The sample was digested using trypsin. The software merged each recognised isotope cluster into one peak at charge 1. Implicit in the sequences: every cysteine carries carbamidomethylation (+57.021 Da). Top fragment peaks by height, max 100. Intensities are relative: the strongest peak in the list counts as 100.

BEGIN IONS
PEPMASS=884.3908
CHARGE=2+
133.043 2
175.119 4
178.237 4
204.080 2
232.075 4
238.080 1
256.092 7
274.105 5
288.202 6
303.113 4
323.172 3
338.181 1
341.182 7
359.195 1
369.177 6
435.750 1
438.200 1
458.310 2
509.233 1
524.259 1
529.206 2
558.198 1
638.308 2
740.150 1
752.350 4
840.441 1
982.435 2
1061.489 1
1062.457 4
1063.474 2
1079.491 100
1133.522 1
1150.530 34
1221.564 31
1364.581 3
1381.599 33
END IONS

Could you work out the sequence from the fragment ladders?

Charge 2+ and m/z 884.3908 put the neutral mass of the precursor at 1766.767 Da.

y series (read from the C-terminus; start 19.018, water plus a proton):
y1 175.119: +156.101 = R
y2 338.181: +163.062 = Y
y3 524.259: +186.078 = W
y4 638.308: +114.049 = N
y5 752.350: +114.042 = N
y7 982.435: +230.085 = a gap that fits E + T (order open)
y8 1079.491: +97.056 = P
y9 1150.530: +71.039 = A
y10 1221.564: +71.034 = A
y11 1381.599: +160.035 = C(+57.02)
The gap from the last y ion to the whole peptide (MH+) is 386.18, which corresponds to an unread stretch

Result: {386.18}CAAP{230.085}NNWYR, incomplete where a mass is shown.

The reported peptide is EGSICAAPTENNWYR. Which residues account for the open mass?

The gap of 386.18 is EGSI, calculated 386.180.
The gap of 230.085 is TE, calculated 230.090.
The whole peptide comes to 1766.768 Da, against 1766.767 measured.

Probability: 0.99
Peak identities:
imm(C(cam))	133.04
y1	175.12
CA-CO internal	204.08
CA internal	232.08
b3-H2O	256.09
b3	274.11
CAA internal	303.11
y2	338.18
AAPT internal	341.18
b4-H2O	369.18
y3	524.26
b5-H2O	529.21
y4	638.31
y5	752.35
y7	982.44
y8-H2O	1061.49
y8-NH3	1062.46
y8	1079.49
y9-NH3	1133.52
y9	1150.53
y10	1221.56
y11-NH3	1364.58
y11	1381.60